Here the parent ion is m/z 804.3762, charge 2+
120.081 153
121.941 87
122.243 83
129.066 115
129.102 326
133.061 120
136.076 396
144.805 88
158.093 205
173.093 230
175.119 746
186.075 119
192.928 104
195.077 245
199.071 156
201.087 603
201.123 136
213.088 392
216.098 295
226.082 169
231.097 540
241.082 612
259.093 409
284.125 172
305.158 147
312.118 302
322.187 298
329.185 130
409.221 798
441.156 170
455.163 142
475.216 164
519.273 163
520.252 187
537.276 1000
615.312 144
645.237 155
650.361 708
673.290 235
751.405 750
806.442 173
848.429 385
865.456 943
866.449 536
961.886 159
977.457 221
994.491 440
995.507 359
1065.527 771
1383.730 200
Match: KDHEC(cam)KLC(cam)GASFR
Estimated probability: 75%
Other contenders: NTGNGTQSSMGSPLTR (prob. 10%); something else (prob. 15%)
Precursor neutral mass: 1606.738 Da
Peak annotations, taking the likeliest candidate:
y1	175.119
y2	322.187
y3	409.221
y5	537.276
y1-NH3	158.093
y2-NH3	305.158
y5-H2O	519.273
y5-NH3	520.252
GAS internal	216.098
Imm-F	120.081

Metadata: Species of origin: Homo sapiens. Recorded for this sample: strain: MO3.13 oligodendroglial cell line; material: cells; treatment: untreated control; medium: DMEM high glucose with 10% FBS. Proteins were proteolysed with trypsin. Tandem mass spectra were obtained on Q Exactive by means of HCD fragmentation.